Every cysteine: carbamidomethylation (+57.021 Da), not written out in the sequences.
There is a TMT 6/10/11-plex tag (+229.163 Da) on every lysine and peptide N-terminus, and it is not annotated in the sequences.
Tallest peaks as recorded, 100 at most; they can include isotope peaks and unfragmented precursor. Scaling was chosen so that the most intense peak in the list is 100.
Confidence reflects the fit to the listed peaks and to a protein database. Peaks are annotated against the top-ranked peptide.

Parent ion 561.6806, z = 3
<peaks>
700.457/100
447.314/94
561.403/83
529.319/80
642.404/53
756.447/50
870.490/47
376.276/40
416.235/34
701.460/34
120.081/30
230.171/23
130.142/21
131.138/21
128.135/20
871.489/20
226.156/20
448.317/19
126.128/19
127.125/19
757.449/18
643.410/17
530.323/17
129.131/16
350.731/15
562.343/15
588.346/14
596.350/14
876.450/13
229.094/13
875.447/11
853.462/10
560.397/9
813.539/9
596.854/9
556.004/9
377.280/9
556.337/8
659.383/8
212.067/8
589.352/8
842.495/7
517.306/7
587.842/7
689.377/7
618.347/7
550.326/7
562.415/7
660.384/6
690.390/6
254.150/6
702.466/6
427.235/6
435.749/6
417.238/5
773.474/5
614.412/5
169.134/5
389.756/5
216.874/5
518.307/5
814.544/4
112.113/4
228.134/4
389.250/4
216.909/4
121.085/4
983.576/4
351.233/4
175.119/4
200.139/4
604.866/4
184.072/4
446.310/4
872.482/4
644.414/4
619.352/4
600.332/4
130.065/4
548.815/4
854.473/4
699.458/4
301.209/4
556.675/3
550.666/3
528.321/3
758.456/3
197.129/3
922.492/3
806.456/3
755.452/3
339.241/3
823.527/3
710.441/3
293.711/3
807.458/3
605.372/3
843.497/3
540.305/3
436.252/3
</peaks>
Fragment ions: 376.276 y1 +K | 447.314 y2 +A | 700.457 y5 +GT[Dehydrated]I | 350.731 y5²⁺ | 813.539 y6 +L | 301.209 b1 +A | 416.235 b2 +D | 529.319 b3 +L | 642.404 b4 +I | 756.447 b5 +N | 870.490 b6 +N | 983.576 b7 +L | 853.462 b6-NH3 | 614.412 a4 | 842.495 a6 | 556.004 parent-NH3³⁺ | 169.134 int(T[Dehydrated]I-CO) | 197.129 int(T[Dehydrated]I) | 200.139 int(IN-CO) | 228.134 int(IN) | 229.094 int(NN) | 254.150 int(LGT[Dehydrated]) | 230.171 whole tag | 126.128 reporter | 127.125 reporter | 128.135 reporter | 129.131 reporter | 130.142 reporter | 131.138 reporter | 351.233 y5²⁺+i | 377.280 y1+i | 417.238 b2+i | 448.317 y2+i | 530.323 b3+i | 556.337 parent-NH3³⁺+i | 556.675 parent-NH3³⁺+2i | 643.410 b4+i | 644.414 b4+2i | 701.460 y5+i | 702.466 y5+2i | 757.449 b5+i | 758.456 b5+2i | 814.544 y6+i | 843.497 a6+i | 854.473 b6-NH3+i | 871.489 b6+i
Possible identities:
- ADLINNLGT[Dehydrated]IAK, probability 0.85
Calculated mass: 1682.0133 Da
Precursor error: +4.0 ppm
Bond coverage: 9 of 11
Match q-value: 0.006
Neutral mass: 1682.020 Da

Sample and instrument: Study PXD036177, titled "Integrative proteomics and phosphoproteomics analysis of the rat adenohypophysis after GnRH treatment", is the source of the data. The sample was taken from Rattus norvegicus. Conditions of this sample: material: adenohypophysis; multiplexed conditions: negative control and GnRH (gonadorelin) treated. Protease for the digest: trypsin. Note that the data were acquired on Q Exactive HF with HCD fragmentation.